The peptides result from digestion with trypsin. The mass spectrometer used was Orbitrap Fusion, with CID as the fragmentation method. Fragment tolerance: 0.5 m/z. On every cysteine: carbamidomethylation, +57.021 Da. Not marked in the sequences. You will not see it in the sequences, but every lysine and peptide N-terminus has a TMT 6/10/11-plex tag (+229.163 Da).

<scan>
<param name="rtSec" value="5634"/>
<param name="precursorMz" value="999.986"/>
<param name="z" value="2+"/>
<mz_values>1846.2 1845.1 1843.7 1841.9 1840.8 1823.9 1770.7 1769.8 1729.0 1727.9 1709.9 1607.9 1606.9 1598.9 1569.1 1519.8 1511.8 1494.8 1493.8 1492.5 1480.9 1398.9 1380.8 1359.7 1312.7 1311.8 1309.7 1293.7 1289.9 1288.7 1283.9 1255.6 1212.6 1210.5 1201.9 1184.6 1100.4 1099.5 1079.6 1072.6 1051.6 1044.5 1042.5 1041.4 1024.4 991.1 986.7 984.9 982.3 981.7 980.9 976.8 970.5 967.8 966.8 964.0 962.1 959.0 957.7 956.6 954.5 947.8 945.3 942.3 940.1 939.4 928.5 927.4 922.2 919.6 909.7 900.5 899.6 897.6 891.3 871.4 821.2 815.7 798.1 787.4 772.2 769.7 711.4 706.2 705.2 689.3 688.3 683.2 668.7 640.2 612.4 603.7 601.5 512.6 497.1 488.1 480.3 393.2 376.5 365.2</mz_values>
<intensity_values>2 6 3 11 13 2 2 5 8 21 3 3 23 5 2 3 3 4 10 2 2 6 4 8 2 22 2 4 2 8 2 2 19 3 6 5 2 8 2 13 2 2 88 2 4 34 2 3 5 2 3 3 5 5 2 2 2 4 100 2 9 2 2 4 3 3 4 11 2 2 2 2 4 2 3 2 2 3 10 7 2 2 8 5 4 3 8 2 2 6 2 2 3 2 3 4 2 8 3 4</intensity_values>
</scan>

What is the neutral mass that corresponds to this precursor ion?
Neutral mass = 2 × (m/z − 1.00728) = 1997.957 Da.

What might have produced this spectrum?
YSCASEDGIVSISEPR [very strong, 99%]

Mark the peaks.
| m/z | ion |
|---|---|
| 488.1 | y4 |
| 688.3 | y6 |
| 787.4 | y7 |
| 957.7 | y9 |
| 1072.6 | y10 |
| 1288.7 | y12 |
| 1359.7 | y13 |
| 1519.8 | y14 |
| 1606.9 | y15 |
| 393.2 | b1 |
| 480.3 | b2 |
| 711.4 | b4 |
| 798.1 | b5 |
| 927.4 | b6 |
| 1042.5 | b7 |
| 1099.5 | b8 |
| 1212.6 | b9 |
| 1311.8 | b10 |
| 1398.9 | b11 |
| 1511.8 | b12 |
| 1598.9 | b13 |
| 1727.9 | b14 |
| 1024.4 | b7-H2O |
| 1293.7 | b10-H2O |
| 1380.8 | b11-H2O |
| 1493.8 | b12-H2O |
| 1709.9 | b14-H2O |
| 365.2 | a1 |
| 612.4 | a3 |
| 899.6 | a6 |
| 991.1 | precursor-H2O++ |
| 689.3 | y6 iso1 |
| 928.5 | b6 iso1 |
| 1100.4 | b8 iso1 |
| 1289.9 | y12 iso1 |
| 1312.7 | b10 iso1 |
| 1494.8 | b12-H2O iso1 |
| 1607.9 | y15 iso1 |
| 1729.0 | b14 iso1 |

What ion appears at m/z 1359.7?
At m/z 1359.7: y13, corresponding to the last 13 residues (ASEDGIVSISEPR), charge 1+.

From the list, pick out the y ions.
y4, y6, y7, y9, y10, y12, y13, y14 and y15.

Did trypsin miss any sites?
No, none.

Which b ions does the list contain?
b1, b2, b4, b5, b6, b7, b8, b9, b10, b11, b12, b13 and b14.